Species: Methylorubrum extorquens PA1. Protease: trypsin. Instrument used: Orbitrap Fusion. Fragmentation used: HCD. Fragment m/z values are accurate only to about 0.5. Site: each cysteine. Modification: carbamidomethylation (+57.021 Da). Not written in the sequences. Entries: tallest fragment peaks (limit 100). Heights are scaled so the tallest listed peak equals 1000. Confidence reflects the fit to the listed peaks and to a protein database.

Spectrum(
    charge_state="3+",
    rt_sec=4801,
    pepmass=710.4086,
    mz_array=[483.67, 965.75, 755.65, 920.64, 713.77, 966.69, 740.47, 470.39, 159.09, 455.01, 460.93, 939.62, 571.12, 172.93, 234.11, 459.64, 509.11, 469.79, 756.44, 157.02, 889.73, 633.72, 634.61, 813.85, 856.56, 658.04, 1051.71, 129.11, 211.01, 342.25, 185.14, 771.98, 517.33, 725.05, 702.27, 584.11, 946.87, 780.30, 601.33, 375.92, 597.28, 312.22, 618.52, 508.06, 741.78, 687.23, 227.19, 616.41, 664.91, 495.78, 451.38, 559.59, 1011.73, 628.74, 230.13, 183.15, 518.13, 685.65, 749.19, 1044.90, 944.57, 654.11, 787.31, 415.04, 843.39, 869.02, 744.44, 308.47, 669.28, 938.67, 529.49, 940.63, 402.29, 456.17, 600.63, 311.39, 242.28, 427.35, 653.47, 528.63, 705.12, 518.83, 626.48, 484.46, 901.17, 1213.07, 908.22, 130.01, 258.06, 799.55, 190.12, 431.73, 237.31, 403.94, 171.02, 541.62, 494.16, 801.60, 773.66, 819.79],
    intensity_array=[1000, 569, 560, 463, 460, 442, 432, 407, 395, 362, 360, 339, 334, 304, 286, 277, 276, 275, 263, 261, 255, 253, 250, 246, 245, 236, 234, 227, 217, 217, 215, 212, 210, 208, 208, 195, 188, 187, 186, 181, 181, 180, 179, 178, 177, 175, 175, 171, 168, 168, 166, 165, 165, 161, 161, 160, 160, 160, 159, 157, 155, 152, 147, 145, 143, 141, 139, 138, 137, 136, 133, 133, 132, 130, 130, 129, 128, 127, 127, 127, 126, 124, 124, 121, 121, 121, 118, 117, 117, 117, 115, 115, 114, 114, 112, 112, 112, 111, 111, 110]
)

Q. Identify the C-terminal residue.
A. Lysine (K)

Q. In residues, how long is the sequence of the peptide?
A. Residue count: 20.

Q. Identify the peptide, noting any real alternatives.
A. IGHVFADPTLLPLALTHVSK
Match confidence: 0.99

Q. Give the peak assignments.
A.
y2 +SK: 234.11
y4 +HV: 470.39
y5 +T: 571.12
y7 +AL: 755.65
y9 +PL: 965.75
y9^2: 483.67
b7: 740.47
b9 +PT: 938.67
b9^2: 469.79
b10 +L: 1051.71
b9-H2O: 920.64
b18-H2O^2: 939.62
y9+i: 966.69

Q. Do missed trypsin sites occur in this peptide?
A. Missed sites: 0.